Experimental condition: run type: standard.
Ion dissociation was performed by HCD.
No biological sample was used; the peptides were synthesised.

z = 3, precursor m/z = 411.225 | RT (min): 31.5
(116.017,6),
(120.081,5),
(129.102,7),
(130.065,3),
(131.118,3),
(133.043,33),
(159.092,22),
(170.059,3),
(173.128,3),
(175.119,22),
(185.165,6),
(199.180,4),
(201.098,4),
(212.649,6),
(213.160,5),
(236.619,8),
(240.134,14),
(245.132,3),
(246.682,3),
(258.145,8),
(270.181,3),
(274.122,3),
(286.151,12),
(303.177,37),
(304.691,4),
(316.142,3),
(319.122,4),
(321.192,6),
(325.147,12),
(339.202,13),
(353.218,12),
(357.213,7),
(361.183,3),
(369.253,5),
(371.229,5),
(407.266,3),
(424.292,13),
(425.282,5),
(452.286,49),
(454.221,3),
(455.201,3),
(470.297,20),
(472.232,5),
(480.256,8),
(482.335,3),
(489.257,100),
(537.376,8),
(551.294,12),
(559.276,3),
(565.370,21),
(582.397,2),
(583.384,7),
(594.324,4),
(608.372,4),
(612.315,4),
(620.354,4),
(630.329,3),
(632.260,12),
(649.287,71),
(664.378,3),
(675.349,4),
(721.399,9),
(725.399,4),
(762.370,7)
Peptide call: EKVILC[+57.0215]WQR - 99%
Calculated mass: 1230.6543 Da | Bond coverage: 7 of 8 | Order not fixed by the main ion series: E1-K2
Explained peaks:
133.043  imm. C(cam)
159.092  imm. W
175.119  y1
185.165  VI-CO internal
213.160  VI internal
236.619  y3-NH3++
240.134  b2-H2O
245.132  y3++
258.145  b2
274.122  LC[+57.0215] internal
286.151  y2-NH3
303.177  y2
325.147  y4++
339.202  b3-H2O
357.213  b3
452.286  b4-H2O
470.297  b4
472.232  y3-NH3
489.257  y3
565.370  b5-H2O
583.384  b5
632.260  y4-NH3
649.287  y4
725.399  b6-H2O
762.370  y5